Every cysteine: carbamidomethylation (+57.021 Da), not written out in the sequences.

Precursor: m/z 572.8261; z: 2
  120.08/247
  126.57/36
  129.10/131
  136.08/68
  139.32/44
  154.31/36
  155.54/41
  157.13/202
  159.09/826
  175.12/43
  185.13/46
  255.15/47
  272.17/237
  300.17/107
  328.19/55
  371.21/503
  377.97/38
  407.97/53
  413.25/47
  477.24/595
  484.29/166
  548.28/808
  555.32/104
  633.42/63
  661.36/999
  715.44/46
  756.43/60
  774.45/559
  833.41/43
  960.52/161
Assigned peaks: 157.13 a2, 159.09 immonium W, 175.12 y1, 185.13 b2, 272.17 int(LW-CO), 300.17 int(LW), 371.21 b3, 413.25 int(LWL), 477.24 y5, 484.29 b4, 548.28 y6, 661.36 y7, 756.43 y8-H2O, 774.45 y8, 960.52 y9
Suggested sequence: ALWLLAGSASR
Confidence in the match: confident
Modifications: none | Precursor mass error: -2.1 ppm | Explained intensity: 84% | Cleavages seen: 6 of 10 | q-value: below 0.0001 | Protein match: tRNA-modifying protein YgfZ (ygfZ, P0ADE8) | Residues: 247-257 | Species: Escherichia coli | Neutral mass: 1143.638 Da

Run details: Species of origin: Escherichia coli. Sample details: strain: chi1488 (minicell-producing); material: minicells (cell poles); extract: anti-GFP pull-down of MS2-GFP-bound RNA, on-bead tryptic digest. Peptides were generated by digestion with trypsin. Spectrometer: Q Exactive Plus. Processing: isotope clusters collapsed and converted to charge 1; other peaks left as measured.